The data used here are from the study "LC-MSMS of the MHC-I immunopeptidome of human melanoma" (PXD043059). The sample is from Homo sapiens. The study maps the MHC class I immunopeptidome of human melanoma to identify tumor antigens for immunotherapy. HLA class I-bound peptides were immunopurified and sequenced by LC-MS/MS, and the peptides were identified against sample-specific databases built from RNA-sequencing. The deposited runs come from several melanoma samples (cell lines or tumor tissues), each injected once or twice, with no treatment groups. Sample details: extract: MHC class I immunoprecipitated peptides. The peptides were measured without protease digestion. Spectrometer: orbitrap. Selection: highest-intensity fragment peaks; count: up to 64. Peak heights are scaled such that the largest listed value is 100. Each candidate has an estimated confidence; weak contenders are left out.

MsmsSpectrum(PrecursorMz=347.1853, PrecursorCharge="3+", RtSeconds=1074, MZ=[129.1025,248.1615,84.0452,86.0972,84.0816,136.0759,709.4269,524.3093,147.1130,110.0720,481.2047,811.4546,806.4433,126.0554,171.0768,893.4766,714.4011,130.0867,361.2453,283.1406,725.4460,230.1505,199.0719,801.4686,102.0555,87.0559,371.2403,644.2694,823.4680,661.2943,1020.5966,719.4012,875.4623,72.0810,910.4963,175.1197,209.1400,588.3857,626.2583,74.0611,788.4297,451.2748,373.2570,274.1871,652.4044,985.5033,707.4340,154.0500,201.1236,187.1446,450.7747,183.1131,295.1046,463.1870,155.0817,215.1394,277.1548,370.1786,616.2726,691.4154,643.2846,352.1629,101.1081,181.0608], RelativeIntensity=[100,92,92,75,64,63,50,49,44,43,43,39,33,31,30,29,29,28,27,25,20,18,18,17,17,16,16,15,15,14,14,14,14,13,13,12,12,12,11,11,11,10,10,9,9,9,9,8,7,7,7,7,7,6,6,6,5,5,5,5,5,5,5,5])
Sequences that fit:
#1 ESNGKYITK (secure)
Modified residues: none | Bond coverage: 8 of 8 | From protein: Glucose-6-phosphate isomerase (GPI, P06744) | Species: Homo sapiens | Residues whose order the peaks leave open: none
Ion assignments: 147.1130 [y1]; 74.0611 [y1++]; 248.1615 [y2]; 361.2453 [y3]; 524.3093 [y4]; 652.4044 [y5]; 709.4269 [y6]; 823.4680 [y7]; 910.4963 [y8]; 129.1025 [y1-H2O]; 130.0867 [y1-NH3]; 230.1505 [y2-H2O]; 691.4154 [y6-H2O]; 806.4433 [y7-NH3]; 893.4766 [y8-NH3]; 199.0719 [b2-H2O]; 661.2943 [b6-H2O]; 102.0555 [a1]; 187.1446 [internal IT-CO]; 215.1394 [internal IT]; 277.1548 [internal YI]; 84.0452 [imm. E-H2O]; 84.0816 [imm. K-NH3]; 86.0972 [imm. L/I]; 87.0559 [imm. N]; 101.1081 [imm. K]; 136.0759 [imm. Y]